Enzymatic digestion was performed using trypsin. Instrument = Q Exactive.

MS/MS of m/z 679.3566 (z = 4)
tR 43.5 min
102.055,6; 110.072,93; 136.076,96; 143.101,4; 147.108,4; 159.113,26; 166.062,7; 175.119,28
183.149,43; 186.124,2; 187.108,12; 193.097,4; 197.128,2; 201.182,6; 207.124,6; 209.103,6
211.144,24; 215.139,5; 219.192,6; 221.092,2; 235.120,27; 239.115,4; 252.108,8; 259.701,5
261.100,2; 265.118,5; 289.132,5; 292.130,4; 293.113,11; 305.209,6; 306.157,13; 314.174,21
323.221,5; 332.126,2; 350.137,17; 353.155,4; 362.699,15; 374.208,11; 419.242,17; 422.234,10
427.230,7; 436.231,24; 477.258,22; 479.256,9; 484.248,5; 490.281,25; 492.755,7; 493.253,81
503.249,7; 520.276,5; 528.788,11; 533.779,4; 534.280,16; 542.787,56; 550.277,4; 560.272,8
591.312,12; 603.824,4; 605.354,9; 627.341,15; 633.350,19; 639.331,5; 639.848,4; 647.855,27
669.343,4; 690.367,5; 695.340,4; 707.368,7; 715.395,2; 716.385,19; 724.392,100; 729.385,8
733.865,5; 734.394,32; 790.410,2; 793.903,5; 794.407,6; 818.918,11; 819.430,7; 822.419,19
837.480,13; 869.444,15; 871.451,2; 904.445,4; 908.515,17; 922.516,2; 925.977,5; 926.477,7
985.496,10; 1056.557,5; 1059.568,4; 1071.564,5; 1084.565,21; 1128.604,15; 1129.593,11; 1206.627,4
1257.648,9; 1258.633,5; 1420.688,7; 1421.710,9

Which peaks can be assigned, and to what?
- y1, 175.12
- y2, 306.16
- y3, 419.24
- y4, 490.28
- y5, 627.34
- y5(2+), 314.17
- y6, 724.39
- y6(2+), 362.70
- y7, 837.48
- y8, 908.52
- y9, 1071.56
- y10, 1128.60
- y11, 1257.65
- y12, 1420.69
- b2, 477.26
- b3, 534.28
- b4, 633.35
- b5, 734.39
- b6, 871.45
- b6(2+), 436.23
- b7, 985.50
- b7(2+), 493.25
- b8, 1084.57
- b8(2+), 542.79
- b9(2+), 591.31
- b10(2+), 647.86
- b11(2+), 729.39
- b12(2+), 793.90
- b13(2+), 822.42
- y2-NH3, 289.13
- y6-NH3, 707.37
- b5-H2O, 716.39
- b6-H2O(2+), 427.23
- b7-H2O(2+), 484.25
- b8-H2O(2+), 533.78
- b10-NH3(2+), 639.33
- a4, 605.35
- internal PI-CO, 183.15
- internal GY-CO, 193.10
- internal VP, 197.13
- internal PH-CO, 207.12
- internal HA, 209.10
- internal PI, 211.14
- internal GY, 221.09
- internal PH, 235.12
- internal TH, 239.12
- internal HN, 252.11
- internal YE-CO, 265.12
- internal GYA, 292.13
- internal YE, 293.11
- internal YEG-H2O, 332.13
- internal YEG, 350.14
- internal THN, 353.16
- internal PIY, 374.21
- internal PIYE, 503.25
- internal PHAIM, 550.28
- internal PIYEG, 560.27
- imm. E, 102.06
- imm. H, 110.07
- imm. Y, 136.08
- b12(2+) iso1, 794.41

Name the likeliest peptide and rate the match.
(+304.21)-GDGVTHNVPIYEGYALPHAIMR
Probability: 99%
Competing matches: nothing close

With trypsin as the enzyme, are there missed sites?
No missed sites.

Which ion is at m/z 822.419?
Ion: b13(2+). m/z: 822.419. Corresponds to the first 13 residues (GDGVTHNVPIYEG), charge 2+.

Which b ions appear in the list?
b2, b3, b4, b5, b6, b7, b8, b9, b10, b11, b12 and b13.